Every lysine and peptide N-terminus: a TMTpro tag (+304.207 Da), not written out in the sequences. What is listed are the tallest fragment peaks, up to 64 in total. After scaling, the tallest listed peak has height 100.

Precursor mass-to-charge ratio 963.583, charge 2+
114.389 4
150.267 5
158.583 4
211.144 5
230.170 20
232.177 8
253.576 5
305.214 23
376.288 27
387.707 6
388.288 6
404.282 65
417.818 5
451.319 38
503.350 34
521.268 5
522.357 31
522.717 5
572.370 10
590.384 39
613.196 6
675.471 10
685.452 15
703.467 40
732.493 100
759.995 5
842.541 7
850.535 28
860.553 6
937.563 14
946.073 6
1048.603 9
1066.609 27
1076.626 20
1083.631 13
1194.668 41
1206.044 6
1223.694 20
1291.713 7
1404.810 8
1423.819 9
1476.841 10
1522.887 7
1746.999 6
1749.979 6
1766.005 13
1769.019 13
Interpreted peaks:
m/z 451.319: y1 +K
m/z 522.357: y2 +A
m/z 732.493: y4 +PL
m/z 860.553: y5 +Q
m/z 1076.626: y7 +SE
m/z 1223.694: y8 +F
m/z 1423.819: y10 +SL
m/z 1522.887: y11 +V
m/z 404.282: b1 +V
m/z 503.350: b2 +V
m/z 590.384: b3 +S
m/z 703.467: b4 +L
m/z 850.535: b5 +F
m/z 937.563: b6 +S
m/z 1066.609: b7 +E
m/z 1194.668: b8 +Q
m/z 1291.713: b9 +P
m/z 1404.810: b10 +L
m/z 572.370: b3-H2O
m/z 685.452: b4-H2O
m/z 1048.603: b7-H2O
m/z 376.288: a1
m/z 675.471: a4
m/z 211.144: int PL
m/z 305.214: cleaved tag
Matches:
1) VVSLFSEQPLAK, 0.99
PTMs: only the fixed ones; Chemical formula: C77[13C]14H150N16[15N]4O24; Theoretical neutral mass: 1925.1483 Da; Matched intensity: 79%; Cleavages seen: 11 of 11; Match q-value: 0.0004; Protein match: Small ribosomal subunit protein mS33 (Mrps33, Q9D2R8); Protein's organism: Mus musculus

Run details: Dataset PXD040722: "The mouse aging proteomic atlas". organism=Mus musculus. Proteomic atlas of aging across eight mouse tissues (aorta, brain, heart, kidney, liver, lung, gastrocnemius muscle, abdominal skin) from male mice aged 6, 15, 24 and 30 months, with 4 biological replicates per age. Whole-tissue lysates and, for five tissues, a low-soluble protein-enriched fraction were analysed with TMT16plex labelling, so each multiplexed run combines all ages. Recorded for this sample: strain: C57BL/6J; genotype: wild type; mixed in run: ages 6, 15, 24 and 30 months. Enzymatic digestion was performed using trypsin. The measurements were made on Orbitrap Fusion Lumos.